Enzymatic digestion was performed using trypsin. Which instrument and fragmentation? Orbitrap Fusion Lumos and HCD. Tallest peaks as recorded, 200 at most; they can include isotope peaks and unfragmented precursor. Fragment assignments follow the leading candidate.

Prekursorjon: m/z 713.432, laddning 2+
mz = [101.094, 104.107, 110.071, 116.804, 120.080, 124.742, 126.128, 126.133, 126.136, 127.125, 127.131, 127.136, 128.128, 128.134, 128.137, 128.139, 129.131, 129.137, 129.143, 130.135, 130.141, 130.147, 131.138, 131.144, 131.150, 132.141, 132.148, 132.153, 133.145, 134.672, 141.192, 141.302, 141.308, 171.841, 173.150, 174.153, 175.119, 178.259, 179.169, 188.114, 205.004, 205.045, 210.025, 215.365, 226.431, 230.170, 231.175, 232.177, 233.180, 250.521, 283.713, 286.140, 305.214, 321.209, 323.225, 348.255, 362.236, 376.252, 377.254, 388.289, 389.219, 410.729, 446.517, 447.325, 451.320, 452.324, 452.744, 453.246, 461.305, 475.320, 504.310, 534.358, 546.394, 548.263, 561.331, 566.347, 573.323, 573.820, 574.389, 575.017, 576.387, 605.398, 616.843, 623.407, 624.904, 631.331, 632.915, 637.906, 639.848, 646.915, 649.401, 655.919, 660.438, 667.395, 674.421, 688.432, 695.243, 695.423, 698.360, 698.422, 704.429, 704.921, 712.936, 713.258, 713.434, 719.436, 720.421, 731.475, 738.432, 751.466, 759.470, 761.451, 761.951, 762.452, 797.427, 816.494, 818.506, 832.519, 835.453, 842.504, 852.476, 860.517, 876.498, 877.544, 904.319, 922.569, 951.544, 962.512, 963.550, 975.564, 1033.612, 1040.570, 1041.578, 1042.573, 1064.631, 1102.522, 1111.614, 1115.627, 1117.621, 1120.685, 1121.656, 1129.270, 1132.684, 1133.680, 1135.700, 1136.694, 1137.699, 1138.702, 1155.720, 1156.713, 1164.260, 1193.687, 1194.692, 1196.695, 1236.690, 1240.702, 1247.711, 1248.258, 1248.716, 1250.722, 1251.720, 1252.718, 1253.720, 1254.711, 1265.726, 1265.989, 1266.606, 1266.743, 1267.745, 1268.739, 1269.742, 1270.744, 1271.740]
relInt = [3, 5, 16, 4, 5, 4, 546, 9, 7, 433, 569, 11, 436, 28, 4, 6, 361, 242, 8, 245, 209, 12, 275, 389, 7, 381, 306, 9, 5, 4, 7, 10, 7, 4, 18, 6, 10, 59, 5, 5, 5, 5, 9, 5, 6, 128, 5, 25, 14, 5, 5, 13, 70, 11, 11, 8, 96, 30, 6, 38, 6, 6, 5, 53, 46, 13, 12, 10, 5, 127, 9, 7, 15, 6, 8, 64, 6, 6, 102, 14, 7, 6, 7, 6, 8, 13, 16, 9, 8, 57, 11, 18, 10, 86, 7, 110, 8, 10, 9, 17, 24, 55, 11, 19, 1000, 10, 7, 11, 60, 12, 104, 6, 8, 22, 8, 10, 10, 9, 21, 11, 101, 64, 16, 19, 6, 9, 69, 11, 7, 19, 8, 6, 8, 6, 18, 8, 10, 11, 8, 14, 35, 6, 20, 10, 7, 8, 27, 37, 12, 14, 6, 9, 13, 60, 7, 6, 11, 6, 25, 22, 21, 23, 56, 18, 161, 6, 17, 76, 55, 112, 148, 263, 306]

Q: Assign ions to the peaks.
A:
| m/z | ion |
|---|---|
| 566.347 | y2 +K(+304.21)D |
| 667.395 | y3 +T |
| 738.432 | y4 +A |
| 852.476 | y5 +N |
| 951.544 | y6 +V |
| 1064.631 | y7 +I |
| 362.236 | b1 +(+304.21)-G |
| 475.320 | b2 +I |
| 574.389 | b3 +V |
| 688.432 | b4 +N |
| 759.470 | b5 +A |
| 860.517 | b6 +T |
| 646.915 | b7^2 +K(+304.21) |
| 720.421 | y4-H2O |
| 835.453 | y5-NH3 |
| 842.504 | b6-H2O |
| 637.906 | b7-H2O^2 |
| 447.325 | a2 |
| 546.394 | a3 |
| 660.438 | a4 |
| 731.475 | a5 |
| 832.519 | a6 |
| 704.429 | p-H2O^2 |
| 704.921 | p-NH3^2 |
| 713.434 | p^2 |
| 605.398 | internal ATK(+304.21) |
| 719.436 | internal NATK(+304.21) |
| 305.214 | cleaved tag |
| 126.128 | tag reporter |
| 126.133 | tag reporter |
| 126.136 | tag reporter |
| 127.125 | tag reporter |
| 127.131 | tag reporter |
| 127.136 | tag reporter |
| 128.128 | tag reporter |
| 128.134 | tag reporter |
| 128.137 | tag reporter |
| 128.139 | tag reporter |
| 129.131 | tag reporter |
| 129.137 | tag reporter |
| 129.143 | tag reporter |
| 130.135 | tag reporter |
| 130.141 | tag reporter |
| 130.147 | tag reporter |
| 131.138 | tag reporter |
| 131.144 | tag reporter |
| 131.150 | tag reporter |
| 132.141 | tag reporter |
| 132.148 | tag reporter |
| 132.153 | tag reporter |
| 133.145 | tag reporter |

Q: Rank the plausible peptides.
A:
- (+304.21)-GIVNATK(+304.21)D | 99%

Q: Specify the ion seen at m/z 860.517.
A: The peak at m/z 860.517 is b6: the first 6 residues (GIVNAT), charge 1+.

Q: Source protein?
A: NADH dehydrogenase [ubiquinone] 1 alpha subcomplex subunit 9, mitochondrial (Ndufa9, Q9DC69), residues 248 to 255.

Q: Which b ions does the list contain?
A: b1, b2, b3, b4, b5, b6 and b7.

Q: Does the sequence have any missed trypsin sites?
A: The count is 1, after K7.